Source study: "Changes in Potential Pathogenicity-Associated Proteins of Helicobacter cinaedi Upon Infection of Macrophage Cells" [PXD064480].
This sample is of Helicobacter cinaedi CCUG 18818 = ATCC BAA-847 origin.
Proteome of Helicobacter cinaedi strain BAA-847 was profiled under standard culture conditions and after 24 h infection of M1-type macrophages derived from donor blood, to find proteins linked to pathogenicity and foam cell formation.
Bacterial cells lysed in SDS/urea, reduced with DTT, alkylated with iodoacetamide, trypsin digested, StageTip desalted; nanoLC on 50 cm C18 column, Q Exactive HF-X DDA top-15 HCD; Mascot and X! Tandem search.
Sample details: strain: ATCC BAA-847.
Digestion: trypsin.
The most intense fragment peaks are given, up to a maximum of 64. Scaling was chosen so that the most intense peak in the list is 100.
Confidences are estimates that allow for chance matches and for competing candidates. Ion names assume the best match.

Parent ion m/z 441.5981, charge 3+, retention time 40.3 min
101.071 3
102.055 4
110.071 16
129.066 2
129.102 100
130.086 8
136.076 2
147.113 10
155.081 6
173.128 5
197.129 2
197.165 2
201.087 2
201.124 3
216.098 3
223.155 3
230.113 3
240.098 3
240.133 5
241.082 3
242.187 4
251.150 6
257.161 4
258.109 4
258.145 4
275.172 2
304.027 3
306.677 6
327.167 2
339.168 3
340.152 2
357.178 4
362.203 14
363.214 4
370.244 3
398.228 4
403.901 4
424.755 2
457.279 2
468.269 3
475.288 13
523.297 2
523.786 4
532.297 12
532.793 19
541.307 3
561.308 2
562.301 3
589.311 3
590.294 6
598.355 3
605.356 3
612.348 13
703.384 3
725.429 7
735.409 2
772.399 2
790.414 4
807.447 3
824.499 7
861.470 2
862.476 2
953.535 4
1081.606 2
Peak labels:
immonium Q 101.071
immonium E 102.055
immonium H 110.071
y1-H2O 129.102
y1-NH3 130.086
y1 147.113
internal-LS-CO 173.128
internal-LS 201.124
internal-SQ 216.098
internal-LH-CO 223.155
internal-QE-CO 230.113
internal-QE-H2O 240.098
b2 242.187
internal-LH 251.150
y2-H2O 257.161
internal-QE 258.109
y2-NH3 258.145
y2 275.172
y5^2 306.677
internal-QEV-H2O 339.168
internal-QEV 357.178
y3 362.203
y6^2 363.214
b3 370.244
y10^3 403.901
b7^2 424.755
y4-H2O 457.279
y8-H2O^2 468.269
y4 475.288
y9-H2O^2 532.297
y9-NH3^2 532.793
y9^2 541.307
b5 598.355
y10^2 605.356
y5 612.348
y6 725.429
y7 824.499
y8 953.535
y9 1081.606
Peptide matches:
- LKQEVLHLSQK, 99%
Modified residues: none | Elemental formula: C59H103N17O17 | Monoisotopic mass: 1321.7718 Da | Precursor error: +0.5 ppm | Share of listed intensity explained: 81% | Bond coverage: 10 of 10 | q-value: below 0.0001 | Taxon: Helicobacter cinaedi